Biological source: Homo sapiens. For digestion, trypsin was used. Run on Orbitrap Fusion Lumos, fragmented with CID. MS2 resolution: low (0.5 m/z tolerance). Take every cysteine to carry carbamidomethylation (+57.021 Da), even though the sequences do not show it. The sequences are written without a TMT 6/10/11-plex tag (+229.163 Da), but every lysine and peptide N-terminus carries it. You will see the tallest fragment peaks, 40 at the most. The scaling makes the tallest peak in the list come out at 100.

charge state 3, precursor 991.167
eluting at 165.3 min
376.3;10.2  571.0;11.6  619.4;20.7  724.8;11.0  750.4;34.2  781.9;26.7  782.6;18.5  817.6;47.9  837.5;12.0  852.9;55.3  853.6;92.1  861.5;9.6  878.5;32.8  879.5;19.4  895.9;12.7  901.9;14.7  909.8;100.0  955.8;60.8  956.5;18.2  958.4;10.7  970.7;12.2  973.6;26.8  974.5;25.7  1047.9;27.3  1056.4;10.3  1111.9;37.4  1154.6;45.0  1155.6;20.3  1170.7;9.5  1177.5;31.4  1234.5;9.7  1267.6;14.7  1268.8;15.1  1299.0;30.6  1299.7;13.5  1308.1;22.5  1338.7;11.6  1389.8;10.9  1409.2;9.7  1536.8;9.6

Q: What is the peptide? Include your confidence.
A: AVTCTHLQCFDAALYLQMNEK - 99%

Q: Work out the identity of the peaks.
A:
376.3  y1
571.0  b8²⁺
619.4  y3
724.8  b10²⁺
750.4  y4
781.9  b11²⁺
817.6  b12²⁺
852.9  b13²⁺
861.5  y5-NH3
878.5  y5
879.5  y5+i
909.8  b14²⁺
973.6  y6-H2O
1047.9  b16²⁺
1111.9  b17²⁺
1154.6  y7
1155.6  y7+i
1177.5  b18²⁺
1234.5  b19²⁺
1267.6  y8
1299.0  b20²⁺
1338.7  y9

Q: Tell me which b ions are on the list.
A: b8, b10, b11, b12, b13, b14, b16, b17, b18, b19 and b20.

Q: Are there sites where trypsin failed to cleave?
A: No missed sites.